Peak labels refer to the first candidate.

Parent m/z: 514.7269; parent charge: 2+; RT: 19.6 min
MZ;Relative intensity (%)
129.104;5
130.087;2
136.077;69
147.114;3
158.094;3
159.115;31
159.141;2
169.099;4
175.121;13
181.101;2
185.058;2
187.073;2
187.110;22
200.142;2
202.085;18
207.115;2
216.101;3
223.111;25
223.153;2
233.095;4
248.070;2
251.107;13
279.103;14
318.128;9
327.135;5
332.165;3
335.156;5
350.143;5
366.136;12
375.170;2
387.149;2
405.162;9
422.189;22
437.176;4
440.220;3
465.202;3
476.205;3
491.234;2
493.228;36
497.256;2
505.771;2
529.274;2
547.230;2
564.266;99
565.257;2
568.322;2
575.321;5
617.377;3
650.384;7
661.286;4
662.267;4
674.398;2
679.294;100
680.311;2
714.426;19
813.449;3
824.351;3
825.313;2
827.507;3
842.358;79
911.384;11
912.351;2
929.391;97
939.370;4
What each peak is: 175.121: y1 | 335.156: y2 | 422.189: y3 | 493.228: y4 | 564.266: y5 | 679.294: y6 | 842.358: y7 | 929.391: y8 | 187.110: b2 | 465.202: b4 | 158.094: y1-17 | 318.128: y2-17 | 405.162: y3-17 | 476.205: y4-17 | 547.230: y5-17 | 661.286: y6-18 | 662.267: y6-17 | 824.351: y7-18 | 911.384: y8-18 | 169.099: b2-18 | 332.165: b3-18 | 159.115: a2 | 187.073: internal-DA | 223.111: internal-SY-28 | 233.095: internal-SY-18 | 251.107: internal-SY | 279.103: internal-YD | 350.143: internal-YDA | 366.136: internal-SYD | 437.176: internal-SYDA | 136.077: Imm-Y
Possible sequences:
1. VSYDAASC(cam)R | 99%
Formula: C41H65N13O16S; Monoisotopic mass: 1027.4393 Da; Error: -0.0 ppm; Share of listed intensity explained: 86%; Bonds covered: 8 of 8; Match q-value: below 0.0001; From protein: Carbonic anhydrase 5A, mitochondrial (Ca5a, P23589); Residues: 79-87; Protein's organism: Mus musculus; Measured neutral mass: 1027.439 Da

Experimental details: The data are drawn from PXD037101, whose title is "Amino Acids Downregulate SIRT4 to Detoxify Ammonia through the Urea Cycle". Derived from Mus musculus. Recorded for this sample: material: liver; extract: carbamyl-lysine peptide immunoenrichment. Proteolysis: trypsin. Fragment spectra were generated by HCD and measured on Orbitrap Fusion Lumos.